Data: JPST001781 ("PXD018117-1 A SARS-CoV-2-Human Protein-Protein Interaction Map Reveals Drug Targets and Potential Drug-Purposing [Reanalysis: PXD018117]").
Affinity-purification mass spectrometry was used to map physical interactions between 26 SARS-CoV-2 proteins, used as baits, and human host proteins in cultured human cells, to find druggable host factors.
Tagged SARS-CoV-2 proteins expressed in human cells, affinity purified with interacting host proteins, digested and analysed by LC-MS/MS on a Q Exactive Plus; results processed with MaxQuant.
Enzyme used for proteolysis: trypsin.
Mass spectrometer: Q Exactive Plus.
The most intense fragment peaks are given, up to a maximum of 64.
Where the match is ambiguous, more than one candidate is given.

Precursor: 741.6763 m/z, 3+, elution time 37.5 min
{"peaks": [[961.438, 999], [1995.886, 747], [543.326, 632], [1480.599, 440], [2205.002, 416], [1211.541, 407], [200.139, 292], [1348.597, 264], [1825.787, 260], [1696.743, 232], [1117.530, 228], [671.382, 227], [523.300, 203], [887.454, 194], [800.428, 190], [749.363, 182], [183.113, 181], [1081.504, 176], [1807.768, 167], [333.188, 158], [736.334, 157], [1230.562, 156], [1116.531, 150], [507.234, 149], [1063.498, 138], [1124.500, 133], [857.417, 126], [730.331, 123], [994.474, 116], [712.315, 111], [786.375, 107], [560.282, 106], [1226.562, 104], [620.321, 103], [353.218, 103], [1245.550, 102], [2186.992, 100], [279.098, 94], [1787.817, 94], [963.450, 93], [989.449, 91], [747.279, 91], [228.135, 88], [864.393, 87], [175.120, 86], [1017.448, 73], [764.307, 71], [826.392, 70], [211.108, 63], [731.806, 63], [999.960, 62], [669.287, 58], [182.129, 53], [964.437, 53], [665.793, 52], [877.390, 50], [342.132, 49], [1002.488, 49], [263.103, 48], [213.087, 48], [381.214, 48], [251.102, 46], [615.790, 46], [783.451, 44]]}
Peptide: QVGLENYAHSYPDELSGGMR
ID confidence: 0.99
Modified residues: none
Molecular formula: C95H143N27O33S
Calculated monoisotopic mass: 2222.0062 Da
Share of listed intensity explained: 50%
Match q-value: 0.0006
Neutral mass: 2222.007 Da
Residues whose order the peaks leave open: Q1-V2, G3-L4, N6-A8, S16-M19
Fragment matches:
175.120 y1
200.139 a2
211.108 b2-NH3
213.087 internal PD
228.135 b2
251.102 internal SY
342.132 internal PDE
381.214 b4-NH3
507.234 y5
620.321 y6
665.793 y12-H2O++
749.363 y7
786.375 b7-H2O
857.417 b8-H2O
864.393 y8
961.438 y9
989.449 y18-H2O++
994.474 b9-H2O
1081.504 b10-H2O
1124.500 y10
1211.541 y11
1245.550 b11-NH3
1348.597 y12
1696.743 y15
1807.768 y16-H2O
1825.787 y16
1995.886 y18